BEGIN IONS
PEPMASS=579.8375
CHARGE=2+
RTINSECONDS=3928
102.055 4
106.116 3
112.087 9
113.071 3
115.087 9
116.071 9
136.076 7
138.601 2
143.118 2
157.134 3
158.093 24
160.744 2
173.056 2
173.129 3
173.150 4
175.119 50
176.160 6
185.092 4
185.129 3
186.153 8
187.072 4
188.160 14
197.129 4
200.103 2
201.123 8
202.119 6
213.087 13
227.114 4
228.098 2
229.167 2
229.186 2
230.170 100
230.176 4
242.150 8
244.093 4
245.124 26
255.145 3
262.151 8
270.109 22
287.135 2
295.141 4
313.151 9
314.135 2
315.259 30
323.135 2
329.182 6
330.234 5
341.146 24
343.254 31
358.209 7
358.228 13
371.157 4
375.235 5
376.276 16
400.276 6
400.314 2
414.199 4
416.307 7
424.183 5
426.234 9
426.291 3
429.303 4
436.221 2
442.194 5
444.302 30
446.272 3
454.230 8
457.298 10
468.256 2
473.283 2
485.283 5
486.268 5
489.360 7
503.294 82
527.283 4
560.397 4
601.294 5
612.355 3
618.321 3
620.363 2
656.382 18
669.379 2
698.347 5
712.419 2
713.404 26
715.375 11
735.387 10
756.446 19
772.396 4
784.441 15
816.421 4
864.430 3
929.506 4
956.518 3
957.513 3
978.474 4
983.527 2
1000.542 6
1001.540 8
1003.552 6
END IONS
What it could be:
1) (tmt)-LTPDGALSR	0.99
PTMs: a TMT 6/10/11-plex tag on the N-terminus
Elemental formula: C47[13C]4H88N13[15N]O16
Precursor mass error: -0.2 ppm
Backbone bonds with an ion: 8 of 8
Species: Drosophila melanogaster
Measured neutral mass: 1157.660 Da
Annotated peaks: 112.087: imm. R-NH3, 157.134: int AL-CO, 158.093: y1-NH3, 173.056: int DG, 173.129: int LS-CO, 175.119: y1, 185.092: int PD-CO, 185.129: int AL, 201.123: int LS, 213.087: int PD, 230.170: cleaved tag, 242.150: int GAL, 244.093: int DGA, 245.124: y2-NH3, 262.151: y2, 270.109: int PDG, 314.135: int TPD, 315.259: a1, 329.182: int GALS, 341.146: int PDGA, 343.254: b1, 358.209: y3-NH3, 371.157: int TPDG, 375.235: y3, 416.307: a2, 426.291: b2-H2O, 444.302: b2, 446.272: y4, 454.230: int PDGAL, 485.283: y5-H2O, 486.268: y5-NH3, 503.294: y5, 601.294: y6-NH3, 618.321: y6, 656.382: b4, 698.347: y7-NH3, 713.404: b5, 715.375: y7, 756.446: a6, 784.441: b6, 816.421: y8

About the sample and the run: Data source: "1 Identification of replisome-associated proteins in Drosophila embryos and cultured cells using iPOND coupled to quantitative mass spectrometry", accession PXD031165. Organism: Drosophila melanogaster. The sample was digested using trypsin. The method of fragmentation was HCD.